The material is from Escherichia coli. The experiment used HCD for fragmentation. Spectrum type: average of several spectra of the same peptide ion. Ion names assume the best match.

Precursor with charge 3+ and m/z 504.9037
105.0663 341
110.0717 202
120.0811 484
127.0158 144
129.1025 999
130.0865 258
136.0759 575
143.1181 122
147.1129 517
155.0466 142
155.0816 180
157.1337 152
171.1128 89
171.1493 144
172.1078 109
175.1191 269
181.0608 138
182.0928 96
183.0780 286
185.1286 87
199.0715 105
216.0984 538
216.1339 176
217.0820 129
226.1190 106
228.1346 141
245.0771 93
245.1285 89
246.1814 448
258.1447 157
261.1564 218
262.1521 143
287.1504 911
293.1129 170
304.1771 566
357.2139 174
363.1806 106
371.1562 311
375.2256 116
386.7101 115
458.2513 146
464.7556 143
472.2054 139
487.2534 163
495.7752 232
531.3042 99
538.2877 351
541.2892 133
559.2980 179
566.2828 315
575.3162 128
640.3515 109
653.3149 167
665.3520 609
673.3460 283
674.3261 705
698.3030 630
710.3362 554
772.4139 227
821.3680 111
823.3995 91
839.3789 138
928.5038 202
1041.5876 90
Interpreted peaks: 120.0811 -> imm(F) | 129.1025 -> y1-H2O | 130.0865 -> y1-NH3 | 136.0759 -> imm(Y) | 147.1129 -> y1 | 246.1814 -> y2 | 287.1504 -> b2-NH3 | 304.1771 -> b2 | 357.2139 -> y3-H2O | 371.1562 -> internal-PGTD | 375.2256 -> y3 | 458.2513 -> b4 | 531.3042 -> a5 | 538.2877 -> y4 | 541.2892 -> b5-H2O | 559.2980 -> b5 | 653.3149 -> y5 | 674.3261 -> b6 | 710.3362 -> y6 | 821.3680 -> y7-H2O | 839.3789 -> y7
Suggested sequence: FRPGTDEGDYQ[Deamidated]VK, 99%
Elemental formula: C66H97N17O24
Intensity explained: 49%
Protein match: Translation initiation factor IF-3 (infC, P0A707)
Protein positions: 98-110
Organism: Escherichia coli
Order not fixed by the main ion series: F1-R2, P3-G4